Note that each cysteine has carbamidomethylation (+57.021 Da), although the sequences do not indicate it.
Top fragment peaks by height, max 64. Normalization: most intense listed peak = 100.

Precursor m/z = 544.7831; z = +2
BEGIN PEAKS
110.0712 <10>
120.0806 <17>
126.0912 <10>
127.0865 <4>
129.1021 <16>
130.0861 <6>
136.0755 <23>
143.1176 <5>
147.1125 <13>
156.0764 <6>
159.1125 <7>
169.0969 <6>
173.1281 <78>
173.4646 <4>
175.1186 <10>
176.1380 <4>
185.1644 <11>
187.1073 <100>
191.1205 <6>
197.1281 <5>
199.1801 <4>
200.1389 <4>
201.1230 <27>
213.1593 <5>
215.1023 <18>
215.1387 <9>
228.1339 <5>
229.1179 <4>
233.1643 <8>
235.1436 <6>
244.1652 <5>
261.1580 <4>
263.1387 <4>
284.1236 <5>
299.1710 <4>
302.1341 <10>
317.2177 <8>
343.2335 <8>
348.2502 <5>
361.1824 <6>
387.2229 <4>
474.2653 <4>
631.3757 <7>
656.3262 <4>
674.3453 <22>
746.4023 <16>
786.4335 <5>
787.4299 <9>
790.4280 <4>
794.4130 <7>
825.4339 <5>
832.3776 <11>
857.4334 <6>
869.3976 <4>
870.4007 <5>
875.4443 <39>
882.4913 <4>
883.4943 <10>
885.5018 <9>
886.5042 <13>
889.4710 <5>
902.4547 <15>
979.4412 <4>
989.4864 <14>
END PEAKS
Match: VSDIEALGER
Estimated confidence: 0.99
Next best: none
Mods: none | Elemental formula: C45H77N13O18 | Calculated monoisotopic mass: 1087.5510 Da | Precursor neutral mass: 1087.552 Da | Residues the ladder does not order: E5-A6, G8-E9
Labelled peaks: {"a2": 159.1125, "b2-H2O": 169.0969, "y1": 175.1186, "b2": 187.1073, "b3-H2O": 284.1236, "b3": 302.1341, "y3": 361.1824, "y4": 474.2653, "y6": 674.3453, "y7": 787.4299, "y8": 902.4547, "y9": 989.4864}

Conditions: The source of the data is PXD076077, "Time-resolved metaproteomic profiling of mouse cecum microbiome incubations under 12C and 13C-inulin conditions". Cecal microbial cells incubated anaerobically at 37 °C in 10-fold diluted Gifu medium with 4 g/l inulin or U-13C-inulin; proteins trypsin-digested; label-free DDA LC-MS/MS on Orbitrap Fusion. Proteins were digested with trypsin. Instrument: Orbitrap Fusion (fragmentation by HCD).